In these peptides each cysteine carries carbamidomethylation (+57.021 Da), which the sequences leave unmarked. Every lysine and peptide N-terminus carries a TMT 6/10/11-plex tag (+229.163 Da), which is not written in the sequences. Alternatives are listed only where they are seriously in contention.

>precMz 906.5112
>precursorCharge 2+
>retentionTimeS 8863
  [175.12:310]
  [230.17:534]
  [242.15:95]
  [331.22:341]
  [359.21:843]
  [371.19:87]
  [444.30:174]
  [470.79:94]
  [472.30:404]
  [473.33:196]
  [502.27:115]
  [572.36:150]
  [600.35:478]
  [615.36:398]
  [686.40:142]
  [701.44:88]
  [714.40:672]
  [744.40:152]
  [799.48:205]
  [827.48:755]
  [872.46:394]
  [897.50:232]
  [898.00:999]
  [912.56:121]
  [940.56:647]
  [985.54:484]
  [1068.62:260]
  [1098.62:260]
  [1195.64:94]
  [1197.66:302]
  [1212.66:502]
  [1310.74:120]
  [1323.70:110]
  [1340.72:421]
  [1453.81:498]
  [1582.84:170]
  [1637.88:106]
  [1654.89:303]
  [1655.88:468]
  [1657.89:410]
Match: ELQNLIQELQQAR [0.99]
Modified residues: only the fixed ones
Calculated mass: 1811.0104 Da
Matched intensity: 86%
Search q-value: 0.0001
Taxon: Felis catus
Peak labels: 175.12 -> y1, 230.17 -> tag ion, 242.15 -> internal LQ, 331.22 -> a1, 359.21 -> b1, 371.19 -> internal IQE, 444.30 -> a2, 472.30 -> b2, 502.27 -> y4, 572.36 -> a3, 600.35 -> b3, 615.36 -> y5, 686.40 -> a4, 714.40 -> b4, 744.40 -> y6, 799.48 -> a5, 827.48 -> b5, 872.46 -> y7, 897.50 -> p-H2O^2, 898.00 -> p-NH3^2, 912.56 -> a6, 940.56 -> b6, 985.54 -> y8, 1068.62 -> b7, 1098.62 -> y9, 1195.64 -> y10-NH3, 1197.66 -> b8, 1212.66 -> y10, 1310.74 -> b9, 1323.70 -> y11-NH3, 1340.72 -> y11, 1453.81 -> y12

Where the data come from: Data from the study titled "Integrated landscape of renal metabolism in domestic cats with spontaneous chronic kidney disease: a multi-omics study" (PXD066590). Taxon: Felis catus. The sample: material: kidney cortex. Enzyme: trypsin. Measured on Orbitrap Fusion Lumos.